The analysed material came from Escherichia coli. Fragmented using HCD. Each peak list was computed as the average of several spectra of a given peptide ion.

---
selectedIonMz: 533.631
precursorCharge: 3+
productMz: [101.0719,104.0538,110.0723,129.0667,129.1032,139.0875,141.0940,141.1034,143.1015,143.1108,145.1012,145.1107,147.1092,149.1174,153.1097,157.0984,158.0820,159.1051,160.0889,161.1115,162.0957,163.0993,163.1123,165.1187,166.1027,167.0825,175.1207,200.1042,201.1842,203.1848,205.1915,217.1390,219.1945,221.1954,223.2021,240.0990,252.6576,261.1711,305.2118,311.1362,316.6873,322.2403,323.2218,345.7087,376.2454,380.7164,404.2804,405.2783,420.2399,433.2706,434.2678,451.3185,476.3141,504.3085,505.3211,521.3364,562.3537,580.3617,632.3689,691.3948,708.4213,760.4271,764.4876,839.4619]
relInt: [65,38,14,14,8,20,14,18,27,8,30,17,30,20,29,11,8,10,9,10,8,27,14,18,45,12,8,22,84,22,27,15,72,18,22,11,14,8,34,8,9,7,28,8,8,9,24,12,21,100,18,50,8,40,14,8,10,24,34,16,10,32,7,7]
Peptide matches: {"[iTRAQ8plex]-QAQQMQEK[iTRAQ8plex]": "99%"}
Modifications: an iTRAQ 8-plex tag on the N-terminus and an iTRAQ 8-plex tag on K8 | Chemical formula: C53[13C]14H115N19[15N]2O21S | Share of listed intensity explained: 36% | From protein: Nucleoid-associated protein YbaB (ybaB, P0A8B5) | Location: 13-20 | Protein's organism: Escherichia coli | Order not fixed by the main ion series: none
Ions assigned: 451.32 (y1), 580.36 (y2), 708.42 (y3), 839.46 (y4), 433.27 (b1), 504.31 (b2), 632.37 (b3), 760.43 (b4), 562.35 (y2-H2O), 691.39 (y3-NH3), 345.71 (y3-H2O^2), 405.28 (a1), 476.31 (a2), 101.07 (Q immonium), 104.05 (M immonium), 305.21 (whole tag), 434.27 (b1 13C)